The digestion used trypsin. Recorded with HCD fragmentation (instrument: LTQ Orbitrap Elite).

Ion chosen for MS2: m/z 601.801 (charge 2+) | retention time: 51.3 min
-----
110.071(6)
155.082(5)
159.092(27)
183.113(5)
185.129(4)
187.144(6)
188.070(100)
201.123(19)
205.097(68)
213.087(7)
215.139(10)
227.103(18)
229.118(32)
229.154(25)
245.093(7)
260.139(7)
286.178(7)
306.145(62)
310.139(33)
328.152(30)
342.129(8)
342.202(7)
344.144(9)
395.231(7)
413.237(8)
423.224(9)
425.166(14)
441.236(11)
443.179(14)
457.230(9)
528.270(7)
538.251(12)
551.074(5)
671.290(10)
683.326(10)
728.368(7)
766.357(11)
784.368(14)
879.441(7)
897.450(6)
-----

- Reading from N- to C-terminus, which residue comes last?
  That is tryptophan (W).

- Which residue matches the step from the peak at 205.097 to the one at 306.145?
  The peaks are 101.048 apart, matching threonine (T) with residue mass 101.048.

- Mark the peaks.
  205.097 y1 +W, 306.145 y2 +T, 229.118 b2 +LD, 342.202 b3 +I, 457.230 b4 +D, 683.326 b6 +PE, 784.368 b7 +T, 897.450 b8 +I, 728.368 y6-18, 766.357 b7-18, 879.441 b8-18, 201.123 a2, 187.144 int(TI-28), 213.087 int(DP), 215.139 int(TI), 227.103 int(PE), 310.139 int(PET-18), 328.152 int(PET), 342.129 int(DPE), 344.144 int(DID), 441.236 int(PETI), 443.179 int(DPET), 159.092 imm(W)

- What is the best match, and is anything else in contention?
  LDIDPETITW (99%)

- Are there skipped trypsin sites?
  None present.

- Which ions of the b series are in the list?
  b2, b3, b4, b6, b7 and b8.

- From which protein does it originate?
  C-1-tetrahydrofolate synthase, cytoplasmic (MTHFD1, P11586), residues 521 to 530.